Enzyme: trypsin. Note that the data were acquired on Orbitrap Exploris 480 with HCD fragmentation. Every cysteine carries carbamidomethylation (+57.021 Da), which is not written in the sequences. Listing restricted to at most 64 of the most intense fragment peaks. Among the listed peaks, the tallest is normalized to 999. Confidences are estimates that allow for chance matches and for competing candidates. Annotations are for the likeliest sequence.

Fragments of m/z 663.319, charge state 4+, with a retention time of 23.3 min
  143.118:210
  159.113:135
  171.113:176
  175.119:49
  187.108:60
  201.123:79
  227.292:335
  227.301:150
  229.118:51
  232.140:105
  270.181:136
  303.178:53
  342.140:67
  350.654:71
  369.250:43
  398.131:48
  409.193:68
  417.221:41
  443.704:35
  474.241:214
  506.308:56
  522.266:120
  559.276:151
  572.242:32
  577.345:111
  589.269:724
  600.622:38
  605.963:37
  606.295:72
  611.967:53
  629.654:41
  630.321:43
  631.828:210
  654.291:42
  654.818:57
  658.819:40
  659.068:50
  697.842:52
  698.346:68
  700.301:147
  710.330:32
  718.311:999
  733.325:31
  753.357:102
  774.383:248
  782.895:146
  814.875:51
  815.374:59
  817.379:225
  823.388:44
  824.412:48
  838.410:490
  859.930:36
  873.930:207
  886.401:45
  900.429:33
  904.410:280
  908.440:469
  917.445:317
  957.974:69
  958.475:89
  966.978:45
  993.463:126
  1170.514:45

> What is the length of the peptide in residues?
Residues: 27.

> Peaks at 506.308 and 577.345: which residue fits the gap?
Spacing 71.037 -> alanine (A), residue mass 71.037.

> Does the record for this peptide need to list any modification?
Affirmative: deamidation on N22.

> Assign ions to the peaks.
143.118 (a2); 159.113 (internal-SV-CO); 171.113 (b2); 175.119 (y1); 187.108 (internal-SV); 201.123 (internal-DL-CO); 229.118 (internal-DL); 232.140 (y2); 270.181 (b3); 303.178 (y3); 350.654 (y7-H2O²⁺); 369.250 (b4); 409.193 (y8²⁺); 417.221 (y4); 443.704 (y9-H2O²⁺); 474.241 (y5); 506.308 (b5); 559.276 (b17³⁺); 572.242 (y6-NH3); 577.345 (b6); 589.269 (y6); 611.967 (b19³⁺); 658.819 (precursor-H2O⁴⁺); 659.068 (precursor-NH3⁴⁺); 700.301 (y7-H2O); 718.311 (y7); 774.383 (b16²⁺); 817.379 (y8); 838.410 (b17²⁺); 873.930 (b18²⁺); 886.401 (y9-H2O); 904.410 (y9); 908.440 (b19-H2O²⁺); 917.445 (b19²⁺); 957.974 (b20-H2O²⁺); 958.475 (b20-NH3²⁺); 966.978 (b20²⁺); 993.463 (b10)

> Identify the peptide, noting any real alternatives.
AVVVHAGEDDLGRGGNQASVEN(deam)GNAGR (0.99)

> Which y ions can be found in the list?
y1, y2, y3, y4, y5, y6, y7, y8 and y9.

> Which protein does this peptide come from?
Extracellular superoxide dismutase [Cu-Zn] (SOD3, P08294), residues 177 to 203.

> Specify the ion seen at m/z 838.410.
The peak at m/z 838.410 is b17²⁺: the first 17 residues (AVVVHAGEDDLGRGGNQ), charge 2+.